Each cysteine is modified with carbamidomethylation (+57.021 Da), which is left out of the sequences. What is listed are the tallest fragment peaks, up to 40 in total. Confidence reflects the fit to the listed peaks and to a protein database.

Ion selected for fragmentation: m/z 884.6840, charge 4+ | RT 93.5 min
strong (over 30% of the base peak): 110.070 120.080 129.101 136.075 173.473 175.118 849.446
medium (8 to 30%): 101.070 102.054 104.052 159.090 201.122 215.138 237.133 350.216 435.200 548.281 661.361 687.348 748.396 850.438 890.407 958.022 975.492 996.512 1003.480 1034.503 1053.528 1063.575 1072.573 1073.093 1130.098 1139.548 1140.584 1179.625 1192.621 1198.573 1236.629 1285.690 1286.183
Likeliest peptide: KLSDQCTGLQGFLVFHSFGGGTGSGFTSLLMER as its M+1 isotope [probable, 85%]
Calculated monoisotopic mass: 3533.7072 Da | Explained intensity: 44% | Bond coverage: 11 of 32 | Source protein: Tubulin alpha-4A chain (TUBA4A, P68366) | Observed mass: 3534.707 Da (M+1 peak) | Residues the ladder does not order: K1-G8, Q10-G23, M31-E32
Peak annotations: Imm-Q = 101.070 | Imm-E = 102.054 | Imm-M = 104.052 | Imm-H = 110.070 | Imm-F = 120.080 | y(1) = 175.118 | y(3) = 435.200 | y(4) = 548.281 | y(5) = 661.361 | y(6) = 748.396 | y(7) = 849.446 | b(8) = 890.407 | a(9) = 975.492 | y(8) = 996.512 | b(9) = 1003.480 | y(9) = 1053.528 | y(10) = 1140.584

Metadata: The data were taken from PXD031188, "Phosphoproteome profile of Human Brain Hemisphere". Organism: Homo sapiens. Conditions of this sample: material: brain, cerebellar vermis; hemisphere: left; extract: TiO2 phosphopeptide enrichment. Proteolytic enzyme: trypsin. Spectra were recorded on Orbitrap Fusion using HCD fragmentation.